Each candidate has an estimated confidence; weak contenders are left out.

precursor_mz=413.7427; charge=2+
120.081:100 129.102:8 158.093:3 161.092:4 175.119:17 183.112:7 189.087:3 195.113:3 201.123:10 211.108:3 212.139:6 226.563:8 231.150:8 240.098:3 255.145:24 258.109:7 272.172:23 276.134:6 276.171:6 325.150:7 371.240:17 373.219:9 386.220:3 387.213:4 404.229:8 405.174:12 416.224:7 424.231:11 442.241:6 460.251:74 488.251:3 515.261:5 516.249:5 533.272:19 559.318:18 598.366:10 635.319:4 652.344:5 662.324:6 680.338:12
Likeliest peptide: EVNIPVR - 0.85
Mods: none
Formula: C36H63N11O11
Error: -0.0 ppm
Share of listed intensity explained: 14%
From protein: DegV family protein (CBS1_00640, A0ABX5QPT9)
Position in protein: 113-119
Taxon: Fervidobacterium changbaicum
Interpreted peaks:
y1 175.119
y3 371.240
y5 598.366
y1-NH3 158.093
b2-H2O 211.108
b3-H2O 325.150
a2 201.123
Another precursor seems to contribute: KFQEFVSTPR, charge 3, m/z 413.56; its peaks: y2 272.172, b2 276.171, y3 373.219, b3 404.229, y4 460.251, b4 533.272, y5 559.318, b5 680.338

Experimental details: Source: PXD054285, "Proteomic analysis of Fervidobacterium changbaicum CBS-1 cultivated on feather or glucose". Organism of origin: Fervidobacterium changbaicum. Sample details: strain: CBS-1; genome: CP026721. Enzyme used for proteolysis: trypsin. Mass spectrometer: Orbitrap Exploris 480.